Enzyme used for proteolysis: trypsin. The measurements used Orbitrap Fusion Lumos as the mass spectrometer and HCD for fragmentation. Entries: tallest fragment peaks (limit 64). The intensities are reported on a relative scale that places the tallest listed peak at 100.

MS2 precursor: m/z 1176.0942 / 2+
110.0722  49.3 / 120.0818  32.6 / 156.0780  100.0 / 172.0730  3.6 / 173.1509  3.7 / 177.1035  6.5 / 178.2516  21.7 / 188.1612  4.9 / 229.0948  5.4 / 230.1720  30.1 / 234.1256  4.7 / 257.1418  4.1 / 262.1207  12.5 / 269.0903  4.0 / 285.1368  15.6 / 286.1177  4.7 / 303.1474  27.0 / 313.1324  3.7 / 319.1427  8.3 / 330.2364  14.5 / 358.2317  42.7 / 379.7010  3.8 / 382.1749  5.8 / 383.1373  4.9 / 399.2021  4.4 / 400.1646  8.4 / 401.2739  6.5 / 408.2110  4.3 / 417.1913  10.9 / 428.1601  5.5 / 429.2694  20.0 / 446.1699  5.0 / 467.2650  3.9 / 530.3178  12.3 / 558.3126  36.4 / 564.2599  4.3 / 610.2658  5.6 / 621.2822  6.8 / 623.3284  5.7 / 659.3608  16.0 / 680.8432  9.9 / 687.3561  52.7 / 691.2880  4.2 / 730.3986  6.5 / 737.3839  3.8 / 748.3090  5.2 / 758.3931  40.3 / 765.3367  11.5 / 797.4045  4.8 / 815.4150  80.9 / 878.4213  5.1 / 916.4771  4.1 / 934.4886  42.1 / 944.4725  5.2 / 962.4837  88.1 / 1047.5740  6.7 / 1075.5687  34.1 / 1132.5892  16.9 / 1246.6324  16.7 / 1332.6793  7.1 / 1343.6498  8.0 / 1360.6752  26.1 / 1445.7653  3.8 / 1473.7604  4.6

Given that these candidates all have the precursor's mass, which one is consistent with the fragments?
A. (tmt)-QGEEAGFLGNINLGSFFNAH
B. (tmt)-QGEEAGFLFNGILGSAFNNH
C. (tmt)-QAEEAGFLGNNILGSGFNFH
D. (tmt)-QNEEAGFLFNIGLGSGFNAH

C
Ion matches (b and y): 2 for A, 2 for B, 20 for C and 2 for D.

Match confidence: 0.99
Fragment assignments:
110.0722 immonium H
120.0818 immonium F
156.0780 y1
172.0730 internal GN
229.0948 internal NN
230.1720 cleaved tag
234.1256 internal FN-CO
262.1207 internal FN
285.1368 y2-H2O
286.1177 internal GNN
303.1474 y2
319.1427 internal GFN
330.2364 a1
358.2317 b1
399.2021 internal LGNN
400.1646 y3-NH3
401.2739 a2
417.1913 y3
429.2694 b2
530.3178 a3
558.3126 b3
564.2599 y4
621.2822 y5
659.3608 a4
687.3561 b4
691.2880 y6-NH3
730.3986 a5
748.3090 y7-NH3
758.3931 b5
765.3367 y7
797.4045 y15^2+
815.4150 b6
878.4213 y8
934.4886 a7
944.4725 b7-H2O
962.4837 b7
1047.5740 a8
1075.5687 b8
1132.5892 b9
1246.6324 b10
1332.6793 a11
1343.6498 b11-NH3
1360.6752 b11
1445.7653 a12
1473.7604 b12